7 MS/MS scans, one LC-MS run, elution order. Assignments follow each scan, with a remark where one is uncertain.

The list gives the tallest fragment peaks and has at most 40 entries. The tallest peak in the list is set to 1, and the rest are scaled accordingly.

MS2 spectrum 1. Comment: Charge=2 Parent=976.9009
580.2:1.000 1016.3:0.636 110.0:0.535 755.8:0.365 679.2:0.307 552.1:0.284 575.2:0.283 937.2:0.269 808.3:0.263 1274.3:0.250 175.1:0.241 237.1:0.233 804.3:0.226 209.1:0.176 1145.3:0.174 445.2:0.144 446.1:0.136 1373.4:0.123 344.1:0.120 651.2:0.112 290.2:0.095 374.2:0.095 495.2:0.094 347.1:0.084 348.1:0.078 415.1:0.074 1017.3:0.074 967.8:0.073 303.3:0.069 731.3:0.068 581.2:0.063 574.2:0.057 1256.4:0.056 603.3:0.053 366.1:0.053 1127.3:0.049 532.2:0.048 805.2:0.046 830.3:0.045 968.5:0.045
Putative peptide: C[Pyro-carbamidomethyl]EAVHVEEPDNDEVGDR
Posterior probability: 70%
Other candidates: nothing close
Labelled peaks:
m/z 110.0: imm. H
m/z 175.1: y1
m/z 290.2: y2
m/z 344.1: b3
m/z 347.1: y3
m/z 415.1: a4
m/z 446.1: y4
m/z 552.1: a5
m/z 575.2: y5
m/z 580.2: b5
m/z 581.2: b5 M+1
m/z 651.2: a6
m/z 679.2: b6
m/z 755.8: y13²⁺
m/z 804.3: y7
m/z 808.3: b7
m/z 937.2: b8
m/z 967.8: prec-H2O²⁺
m/z 1016.3: y9
m/z 1017.3: y9 M+1
m/z 1127.3: y10-H2O
m/z 1145.3: y10
m/z 1256.4: y11-H2O
m/z 1274.3: y11
m/z 1373.4: y12

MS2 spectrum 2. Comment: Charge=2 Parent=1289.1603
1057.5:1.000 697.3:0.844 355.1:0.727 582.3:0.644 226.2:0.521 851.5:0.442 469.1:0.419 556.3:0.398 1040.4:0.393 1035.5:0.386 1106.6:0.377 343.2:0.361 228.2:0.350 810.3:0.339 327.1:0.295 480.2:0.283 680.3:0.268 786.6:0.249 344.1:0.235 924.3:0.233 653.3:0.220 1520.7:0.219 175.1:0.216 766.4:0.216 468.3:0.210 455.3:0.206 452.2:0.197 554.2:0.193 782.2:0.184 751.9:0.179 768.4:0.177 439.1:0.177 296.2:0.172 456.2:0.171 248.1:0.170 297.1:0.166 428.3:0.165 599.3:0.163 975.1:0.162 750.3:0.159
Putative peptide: TPAGTKPVVALASQQAPQENLDLND
Posterior probability: 90%
Other candidates: nothing close
Molecular formula: C110H181N31O40 | Explained intensity: 33% | Bonds covered: 9 of 24 | Residues whose order the peaks leave open: T1-G4, A10-L11, S13-A16, P17-L23, N24-D25
Labelled peaks:
m/z 248.1: y2
m/z 327.1: b4
m/z 428.3: b5
m/z 556.3: b6
m/z 653.3: b7
m/z 851.5: b9
m/z 1035.5: b11
m/z 1040.4: y9-NH3
m/z 1057.5: y9
m/z 1106.6: b12
m/z 1520.7: b16

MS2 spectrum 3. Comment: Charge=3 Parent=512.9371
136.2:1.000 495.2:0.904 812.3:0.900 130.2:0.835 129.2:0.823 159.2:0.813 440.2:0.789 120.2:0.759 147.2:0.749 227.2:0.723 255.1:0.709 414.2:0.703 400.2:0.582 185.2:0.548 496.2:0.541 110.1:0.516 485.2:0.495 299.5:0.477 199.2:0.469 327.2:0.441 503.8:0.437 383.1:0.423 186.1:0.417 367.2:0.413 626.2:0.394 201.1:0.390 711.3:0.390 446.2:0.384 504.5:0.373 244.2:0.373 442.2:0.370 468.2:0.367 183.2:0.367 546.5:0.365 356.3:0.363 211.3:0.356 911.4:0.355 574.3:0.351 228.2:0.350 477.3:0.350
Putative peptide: [Delta:H(2)C(2)]-IDGQWVTHQWLK
Posterior probability: 90%
Other candidates: nothing close
Explained intensity: 32% | Bonds covered: 7 of 11 | Residues whose order the peaks leave open: I1-D2, G3-Q4, V6-T7, W10-L11
Labelled peaks:
m/z 110.1: imm. H
m/z 147.2: y1
m/z 159.2: imm. W
m/z 227.2: a2
m/z 255.1: b2
m/z 414.2: b7²⁺
m/z 440.2: b4
m/z 446.2: y3
m/z 546.5: b9²⁺
m/z 574.3: y4
m/z 626.2: b5
m/z 711.3: y5

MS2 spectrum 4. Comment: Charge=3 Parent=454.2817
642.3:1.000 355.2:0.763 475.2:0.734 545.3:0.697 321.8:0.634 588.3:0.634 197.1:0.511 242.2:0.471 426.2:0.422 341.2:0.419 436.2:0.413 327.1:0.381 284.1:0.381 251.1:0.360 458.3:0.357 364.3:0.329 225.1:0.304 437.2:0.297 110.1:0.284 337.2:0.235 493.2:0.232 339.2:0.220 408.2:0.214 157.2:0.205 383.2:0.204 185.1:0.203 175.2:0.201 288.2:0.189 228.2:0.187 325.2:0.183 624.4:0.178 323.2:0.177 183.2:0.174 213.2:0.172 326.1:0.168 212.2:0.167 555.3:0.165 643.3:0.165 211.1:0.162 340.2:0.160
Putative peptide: AISPPTLRVHLR selected as M+1
Posterior probability: 98%
Other candidates: nothing close
Molecular formula: C61H106N20O15 | Explained intensity: 24% | Bonds covered: 6 of 11 | Residues whose order the peaks leave open: A1-I2, P4-T6, L7-V9
Labelled peaks:
m/z 110.1: imm. H
m/z 157.2: a2 or y1-H2O
m/z 175.2: y1
m/z 185.1: b2
m/z 213.2: y3²⁺
m/z 284.1: b6²⁺
m/z 288.2: y2
m/z 408.2: y3-NH3
m/z 545.3: y9²⁺
m/z 588.3: y10²⁺

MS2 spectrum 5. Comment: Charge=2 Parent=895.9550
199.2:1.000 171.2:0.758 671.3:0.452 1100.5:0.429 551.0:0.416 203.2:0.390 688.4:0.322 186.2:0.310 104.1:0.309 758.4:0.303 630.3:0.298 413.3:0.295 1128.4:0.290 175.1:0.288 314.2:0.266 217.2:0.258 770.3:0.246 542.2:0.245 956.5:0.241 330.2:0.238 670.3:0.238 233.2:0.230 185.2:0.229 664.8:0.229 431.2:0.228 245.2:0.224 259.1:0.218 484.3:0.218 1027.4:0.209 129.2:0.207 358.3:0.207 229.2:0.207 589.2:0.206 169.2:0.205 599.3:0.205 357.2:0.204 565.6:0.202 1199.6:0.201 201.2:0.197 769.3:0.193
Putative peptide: VVMTADAVK[Carbamidomethyl]QVEEMLA
Posterior probability: 70%
Other candidates: nothing close
Labelled peaks:
m/z 104.1: imm. M
m/z 171.2: a2
m/z 185.2: y2-H2O
m/z 199.2: b2
m/z 203.2: y2
m/z 330.2: b3
m/z 413.3: b4-H2O
m/z 431.2: b4
m/z 484.3: b5-H2O
m/z 551.0: b10²⁺
m/z 589.2: a6
m/z 599.3: b6-H2O
m/z 664.8: b12²⁺
m/z 670.3: b7-H2O
m/z 688.4: b7
m/z 769.3: b8-H2O
m/z 1100.5: b10
m/z 1199.6: b11

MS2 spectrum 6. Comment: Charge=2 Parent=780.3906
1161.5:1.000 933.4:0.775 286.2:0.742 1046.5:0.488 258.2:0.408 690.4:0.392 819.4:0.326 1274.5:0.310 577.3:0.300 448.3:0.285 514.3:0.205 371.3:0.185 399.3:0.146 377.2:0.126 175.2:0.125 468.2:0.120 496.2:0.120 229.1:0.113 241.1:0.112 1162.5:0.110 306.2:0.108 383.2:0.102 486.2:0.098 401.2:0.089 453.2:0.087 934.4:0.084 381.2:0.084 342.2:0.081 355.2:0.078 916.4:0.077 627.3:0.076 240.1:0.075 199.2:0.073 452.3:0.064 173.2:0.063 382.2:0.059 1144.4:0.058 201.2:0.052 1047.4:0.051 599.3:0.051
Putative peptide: N[Deamidated]GIIDLNELEAAMR
Posterior probability: 98%
Other candidates: nothing close
Molecular formula: C65H110N18O24S | Explained intensity: 86% | Bonds covered: 12 of 13 | Residues whose order the peaks leave open: N1-G2
Labelled peaks:
m/z 173.2: b2
m/z 175.2: y1
m/z 258.2: a3
m/z 286.2: b3
m/z 306.2: y2
m/z 371.3: a4
m/z 377.2: y3
m/z 381.2: b4-H2O
m/z 399.3: b4
m/z 448.3: y4
m/z 486.2: a5
m/z 496.2: b5-H2O
m/z 514.3: b5
m/z 577.3: y5
m/z 599.3: a6
m/z 627.3: b6
m/z 690.4: y6
m/z 819.4: y7
m/z 916.4: y8-NH3
m/z 933.4: y8
m/z 934.4: y8 M+1
m/z 1046.5: y9
m/z 1047.4: y9 M+1
m/z 1144.4: y10-NH3
m/z 1161.5: y10
m/z 1162.5: y10 M+1
m/z 1274.5: y11

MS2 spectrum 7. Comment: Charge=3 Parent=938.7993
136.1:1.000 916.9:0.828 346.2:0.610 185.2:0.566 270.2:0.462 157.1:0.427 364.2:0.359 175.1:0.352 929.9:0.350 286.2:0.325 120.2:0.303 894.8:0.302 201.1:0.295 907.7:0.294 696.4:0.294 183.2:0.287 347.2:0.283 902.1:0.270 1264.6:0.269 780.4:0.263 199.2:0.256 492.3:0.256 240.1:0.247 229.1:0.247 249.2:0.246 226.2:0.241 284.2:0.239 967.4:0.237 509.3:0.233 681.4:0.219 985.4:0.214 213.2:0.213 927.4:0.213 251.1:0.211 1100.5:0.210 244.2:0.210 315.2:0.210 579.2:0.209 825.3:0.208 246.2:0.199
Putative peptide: ALTPEGFLHVFPQIYDC[Carbamidomethyl]EGFFVAR selected as M+1
Posterior probability: 90%
Other candidates: nothing close
Molecular formula: C133H189N31O35S | Explained intensity: 40% | Bonds covered: 9 of 23 | Residues whose order the peaks leave open: A1-L2, P4-Y15, G19-F20, F21-V22
Labelled peaks:
m/z 120.2: imm. F
m/z 136.1: imm. Y
m/z 157.1: a2 or y1-H2O
m/z 175.1: y1
m/z 185.2: b2
m/z 229.1: y2-NH3
m/z 246.2: y2
m/z 286.2: b3
m/z 492.3: y4
m/z 696.4: y6
m/z 825.3: y7
m/z 967.4: y8-H2O
m/z 985.4: y8
m/z 1100.5: y9
m/z 1264.6: y21²⁺

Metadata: Taxon: Salmonella phage SPN3US. Cells pelleted, boiled in SDS buffer, separated on 12% SDS-PAGE, each lane cut into six slices, reduced (TCEP), alkylated (iodoacetamide), trypsin digested in gel; HPLC-ESI-MS/MS on Orbitrap Fusion Lumos. Proteins were subjected to digestion with trypsin. The peptides were measured on Orbitrap Fusion Lumos. Fragment masses are of low resolution, good to about 0.5 m/z.